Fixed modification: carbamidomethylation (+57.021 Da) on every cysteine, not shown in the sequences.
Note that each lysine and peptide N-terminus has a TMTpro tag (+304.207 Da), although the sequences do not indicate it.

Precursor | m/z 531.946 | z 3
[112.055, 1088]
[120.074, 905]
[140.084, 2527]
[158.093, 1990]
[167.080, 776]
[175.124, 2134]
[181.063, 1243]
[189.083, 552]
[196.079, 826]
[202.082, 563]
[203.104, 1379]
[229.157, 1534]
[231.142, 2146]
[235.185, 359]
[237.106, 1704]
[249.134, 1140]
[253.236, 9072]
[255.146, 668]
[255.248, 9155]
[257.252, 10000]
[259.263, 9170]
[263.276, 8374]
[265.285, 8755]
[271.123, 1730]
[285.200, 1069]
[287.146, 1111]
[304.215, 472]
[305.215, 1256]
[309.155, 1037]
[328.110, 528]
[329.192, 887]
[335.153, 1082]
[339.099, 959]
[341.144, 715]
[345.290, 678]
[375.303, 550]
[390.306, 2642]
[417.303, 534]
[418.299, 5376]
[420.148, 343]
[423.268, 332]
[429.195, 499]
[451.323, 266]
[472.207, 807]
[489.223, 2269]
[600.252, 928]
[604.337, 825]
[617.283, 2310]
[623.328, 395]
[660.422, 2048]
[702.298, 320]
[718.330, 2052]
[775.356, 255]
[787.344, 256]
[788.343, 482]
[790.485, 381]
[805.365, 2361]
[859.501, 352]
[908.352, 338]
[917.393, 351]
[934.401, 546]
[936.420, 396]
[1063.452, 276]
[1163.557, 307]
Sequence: IIEESTQCGPR (firm)
PTMs: only the fixed ones
Formula: C60[13C]7H113N17[15N]2O23S
Calculated mass: 1592.8153 Da
Intensity explained: 23%
Bonds covered: 8 of 10
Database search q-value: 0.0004
Measured neutral mass: 1592.816 Da
Stretches of unproven order: G9-R11
Matched peaks: y1-NH3 (158.093), y2-NH3 (255.146), intact tag (305.215), y3 (329.192), a1 (390.306), b1 (418.299), y4 (489.223), y5-NH3 (600.252), y5 (617.283), b3 (660.422), y6 (718.330), y7-H2O (787.344), y7-NH3 (788.343), y7 (805.365), y8-NH3 (917.393), y8 (934.401), y9 (1063.452)

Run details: organism=Cricetulus griseus. The sample: run type: fraction series; strain: CHO-K1 GS; material: cells; extract: tryptic peptides, high pH reversed-phase fraction; fraction: fraction 1. Digestion: trypsin. Acquisition instrument: timsTOF Pro.